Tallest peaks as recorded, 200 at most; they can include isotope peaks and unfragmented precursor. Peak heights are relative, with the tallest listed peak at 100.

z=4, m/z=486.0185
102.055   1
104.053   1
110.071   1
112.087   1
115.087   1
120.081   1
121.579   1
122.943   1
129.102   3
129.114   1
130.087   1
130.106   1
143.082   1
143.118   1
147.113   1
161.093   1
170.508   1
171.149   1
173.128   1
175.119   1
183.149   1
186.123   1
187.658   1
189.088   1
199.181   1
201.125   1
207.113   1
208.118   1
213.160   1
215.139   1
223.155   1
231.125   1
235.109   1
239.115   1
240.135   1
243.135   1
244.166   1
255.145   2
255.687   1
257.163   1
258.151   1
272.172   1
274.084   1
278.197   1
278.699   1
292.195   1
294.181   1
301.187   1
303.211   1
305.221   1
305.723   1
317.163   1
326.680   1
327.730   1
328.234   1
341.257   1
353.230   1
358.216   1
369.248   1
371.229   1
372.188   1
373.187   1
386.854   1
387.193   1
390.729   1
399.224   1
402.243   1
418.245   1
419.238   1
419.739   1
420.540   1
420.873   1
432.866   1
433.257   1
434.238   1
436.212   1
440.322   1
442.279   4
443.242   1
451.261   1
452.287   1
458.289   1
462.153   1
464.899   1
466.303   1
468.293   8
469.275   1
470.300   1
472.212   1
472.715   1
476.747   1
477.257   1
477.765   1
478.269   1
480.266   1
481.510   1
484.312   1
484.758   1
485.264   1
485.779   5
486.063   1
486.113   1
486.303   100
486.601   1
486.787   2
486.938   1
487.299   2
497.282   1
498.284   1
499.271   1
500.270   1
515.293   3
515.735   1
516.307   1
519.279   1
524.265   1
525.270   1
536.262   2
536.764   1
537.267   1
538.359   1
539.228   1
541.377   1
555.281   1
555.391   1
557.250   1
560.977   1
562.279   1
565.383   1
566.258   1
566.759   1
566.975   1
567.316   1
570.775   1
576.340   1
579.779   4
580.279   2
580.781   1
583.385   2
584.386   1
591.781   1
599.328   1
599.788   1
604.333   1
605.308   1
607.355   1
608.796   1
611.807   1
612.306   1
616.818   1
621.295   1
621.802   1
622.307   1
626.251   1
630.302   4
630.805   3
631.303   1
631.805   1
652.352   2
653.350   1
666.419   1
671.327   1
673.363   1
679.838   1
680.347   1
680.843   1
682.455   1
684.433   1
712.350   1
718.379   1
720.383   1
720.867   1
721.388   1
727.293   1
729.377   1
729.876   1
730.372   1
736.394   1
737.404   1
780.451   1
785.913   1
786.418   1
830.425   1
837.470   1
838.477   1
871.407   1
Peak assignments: 147.11 y1 +K, 303.21 y2 +R, 418.25 y3 +D, 515.29 y4 +P, 258.15 y4 2+, 652.35 y5 +H, 326.68 y5 2+, 780.45 y6 +K, 390.73 y6 2+, 837.47 y7 +G, 419.24 y7 2+, 536.26 y9 2+ +CM, 579.78 y10 2+ +S, 386.85 y10 3+, 630.30 y11 2+ +T, 420.54 y11 3+, 679.84 y12 2+ +V, 729.38 y13 2+ +V, 785.91 y14 2+ +I, 566.98 y15 3+ +K, 243.14 b2 +LE, 371.23 b3 +K, 484.31 b4 +I, 583.39 b5 +V, 292.20 b5 2+, 682.46 b6 +V, 129.10 y1-H2O, 130.09 y1-NH3, 497.28 y4-H2O, 570.78 y10-H2O 2+, 621.30 y11-H2O 2+, 671.33 y12-NH3 2+, 466.30 b4-H2O, 215.14 a2, 481.51 precursor-H2O 4+, 161.09 internal TS-CO, 173.13 internal VT-CO, 186.12 internal GK, 189.09 internal TS, 201.13 internal VT, 213.16 internal IV, 317.16 internal MGK, 341.26 internal KIV, 440.32 internal KIVV, 470.30 internal EKIV, 102.06 imm E, 104.05 imm M, 110.07 imm H, 112.09 imm R-NH3, 129.11 imm R, 130.11 y1-H2O 13C, 419.74 y7 2+ 13C, 420.87 y11 3+ 13C, 536.76 y9 2+ 13C, 537.27 y9 2+ 13C2, 580.28 y10 2+ 13C, 580.78 y10 2+ 13C2, 584.39 b5 13C, 621.80 y11-H2O 2+ 13C, 622.31 y11-H2O 2+ 13C2, 630.81 y11 2+ 13C, 631.30 y11 2+ 13C2, 631.81 y11 2+ 13C3, 653.35 y5 13C, 729.88 y13 2+ 13C, 730.37 y13 2+ 13C2, 786.42 y14 2+ 13C, 838.48 y7 13C
Leading candidate: LEKIVVTSCMGKHPDRK
Reliability: confident, 99%
Elemental formula: C83H145N25O24S2 | Calculated mass: 1940.0336 Da | Explained intensity: 23% | Bond coverage: 14 of 16 | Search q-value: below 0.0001 | Order not fixed by the main ion series: L1-E2, C9-M10

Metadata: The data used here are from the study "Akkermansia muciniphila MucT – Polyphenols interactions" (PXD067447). Sample source (organism): Akkermansia muciniphila ATCC BAA-835. Sample conditions: strain: MucT (ATCC BAA-835); material: cells; medium: basal medium; treatment: vehicle control; time: 12 h. Digestion: trypsin. Measured on Orbitrap Exploris 480 (HCD).